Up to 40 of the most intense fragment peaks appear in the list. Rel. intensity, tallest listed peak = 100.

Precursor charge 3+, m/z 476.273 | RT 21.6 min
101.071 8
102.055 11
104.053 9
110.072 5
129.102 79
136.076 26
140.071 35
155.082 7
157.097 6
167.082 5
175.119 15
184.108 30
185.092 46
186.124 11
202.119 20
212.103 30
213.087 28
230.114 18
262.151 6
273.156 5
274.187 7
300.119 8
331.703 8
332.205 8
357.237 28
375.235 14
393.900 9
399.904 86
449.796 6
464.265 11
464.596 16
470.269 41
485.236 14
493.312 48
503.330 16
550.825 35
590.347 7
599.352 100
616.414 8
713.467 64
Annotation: 175.119 = y1, 262.151 = y2, 375.235 = y3, 503.330 = y4, 616.414 = y5, 713.467 = y6, 357.237 = y6^2+, 449.796 = y8^2+, 493.312 = y9^2+, 550.825 = y10^2+, 599.352 = y11^2+, 399.904 = y11^3+, 230.114 = b2, 590.347 = y11-H2O^2+, 212.103 = b2-H2O, 213.087 = b2-NH3, 101.071 = a1, 202.119 = a2, 470.269 = prec-H2O^3+, 186.124 = internal GK, 273.156 = internal SGK, 300.119 = internal PDS, 485.236 = internal PDSGK
Assignment: QTPDSGKPLKISR
Match confidence: 99%
Close rivals: n/a
Molecular formula: C61H107N19O20 | Matched intensity: 66% | Bonds covered: 10 of 12 | Protein: Proliferation marker protein Ki-67 (MKI67, P46013) | Species: Homo sapiens | Order not fixed by the main ion series: Q1-T2, G6-K7

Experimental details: The sample under study is from Homo sapiens. Experimental condition: strain: K562; material: nuclear fraction; extract: total protein; method: nanoLC-MS/MS Q Exactive Plus, data-dependent. Digested with trypsin. Fragmentation mode: HCD.